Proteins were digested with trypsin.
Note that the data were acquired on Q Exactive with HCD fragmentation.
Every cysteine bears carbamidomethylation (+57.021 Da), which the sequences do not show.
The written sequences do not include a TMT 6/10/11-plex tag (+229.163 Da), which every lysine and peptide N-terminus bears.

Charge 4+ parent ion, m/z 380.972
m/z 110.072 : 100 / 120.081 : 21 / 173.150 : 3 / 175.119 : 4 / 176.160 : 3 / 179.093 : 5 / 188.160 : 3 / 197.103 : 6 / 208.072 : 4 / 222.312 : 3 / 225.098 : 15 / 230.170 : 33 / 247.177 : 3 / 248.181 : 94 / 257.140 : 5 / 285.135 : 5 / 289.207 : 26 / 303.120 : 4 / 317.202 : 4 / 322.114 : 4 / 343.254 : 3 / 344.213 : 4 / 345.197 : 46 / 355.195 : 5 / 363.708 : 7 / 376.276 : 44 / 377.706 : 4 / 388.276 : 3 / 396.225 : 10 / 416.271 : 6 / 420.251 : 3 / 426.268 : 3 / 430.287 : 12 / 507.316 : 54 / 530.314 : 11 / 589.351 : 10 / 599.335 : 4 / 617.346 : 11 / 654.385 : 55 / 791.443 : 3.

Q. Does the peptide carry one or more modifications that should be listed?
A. No modifications to list.

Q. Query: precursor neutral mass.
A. The value is 1519.859 Da, the product of (m/z − 1.00728) and 4.

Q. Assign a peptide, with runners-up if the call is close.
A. LSVNSHFMK - confident, 99%

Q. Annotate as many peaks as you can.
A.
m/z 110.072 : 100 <imm(H)> / 120.081 : 21 <imm(F)> / 173.150 : 3 <unknown> / 175.119 : 4 <unknown> / 176.160 : 3 <unknown> / 179.093 : 5 <unknown> / 188.160 : 3 <unknown> / 197.103 : 6 <internal SH-28> / 208.072 : 4 <unknown> / 222.312 : 3 <unknown> / 225.098 : 15 <internal SH> / 230.170 : 33 <whole tag> / 247.177 : 3 <unknown> / 248.181 : 94 <unknown> / 257.140 : 5 <internal HF-28> / 285.135 : 5 <internal HF> / 289.207 : 26 <unknown> / 303.120 : 4 <unknown> / 317.202 : 4 <unknown> / 322.114 : 4 <unknown> / 343.254 : 3 <b1> / 344.213 : 4 <unknown> / 345.197 : 46 <unknown> / 355.195 : 5 <unknown> / 363.708 : 7 <unknown> / 376.276 : 44 <y1> / 377.706 : 4 <unknown> / 388.276 : 3 <unknown> / 396.225 : 10 <y4(2+)> / 416.271 : 6 <unknown> / 420.251 : 3 <unknown> / 426.268 : 3 <unknown> / 430.287 : 12 <b2> / 507.316 : 54 <y2> / 530.314 : 11 <unknown> / 589.351 : 10 <unknown> / 599.335 : 4 <unknown> / 617.346 : 11 <unknown> / 654.385 : 55 <y3> / 791.443 : 3 <y4>.